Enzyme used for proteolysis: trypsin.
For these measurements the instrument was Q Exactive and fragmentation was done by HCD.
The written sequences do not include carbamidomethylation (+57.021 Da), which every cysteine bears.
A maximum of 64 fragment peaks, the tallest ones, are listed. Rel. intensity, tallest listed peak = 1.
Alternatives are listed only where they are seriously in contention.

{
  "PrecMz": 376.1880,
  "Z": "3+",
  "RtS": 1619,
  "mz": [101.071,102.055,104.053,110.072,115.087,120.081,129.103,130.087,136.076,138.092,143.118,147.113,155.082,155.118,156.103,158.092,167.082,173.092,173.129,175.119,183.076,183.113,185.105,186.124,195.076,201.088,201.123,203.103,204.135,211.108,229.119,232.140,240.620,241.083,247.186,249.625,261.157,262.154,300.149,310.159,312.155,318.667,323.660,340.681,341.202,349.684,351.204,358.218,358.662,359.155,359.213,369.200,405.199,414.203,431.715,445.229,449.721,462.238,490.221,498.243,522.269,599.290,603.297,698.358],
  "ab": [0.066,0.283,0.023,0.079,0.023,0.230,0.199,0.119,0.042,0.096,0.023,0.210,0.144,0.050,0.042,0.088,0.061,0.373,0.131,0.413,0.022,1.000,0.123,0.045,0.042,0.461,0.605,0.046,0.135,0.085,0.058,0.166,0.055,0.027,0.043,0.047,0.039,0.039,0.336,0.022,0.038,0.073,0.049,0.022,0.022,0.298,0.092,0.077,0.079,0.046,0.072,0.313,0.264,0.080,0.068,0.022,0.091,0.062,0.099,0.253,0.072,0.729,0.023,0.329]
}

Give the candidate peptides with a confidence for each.
1) EVAEVTEHGR (prob. 0.99)

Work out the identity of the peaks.
175.119 -> y(1) | 232.140 -> y(2) | 369.200 -> y(3) | 185.105 -> y(3)(2+) | 498.243 -> y(4) | 249.625 -> y(4)(2+) | 599.290 -> y(5) | 698.358 -> y(6) | 349.684 -> y(6)(2+) | 414.203 -> y(7)(2+) | 449.721 -> y(8)(2+) | 300.149 -> y(8)(3+) | 229.119 -> b(2) | 158.092 -> y(1)-NH3 | 240.620 -> y(4)-H2O(2+) | 340.681 -> y(6)-H2O(2+) | 405.199 -> y(7)-H2O(2+) | 211.108 -> b(2)-H2O | 102.055 -> a(1) | 201.123 -> a(2) | 173.092 -> internal-AE-CO | 183.076 -> internal-AE-H2O | 201.088 -> internal-AE | 110.072 -> imm. H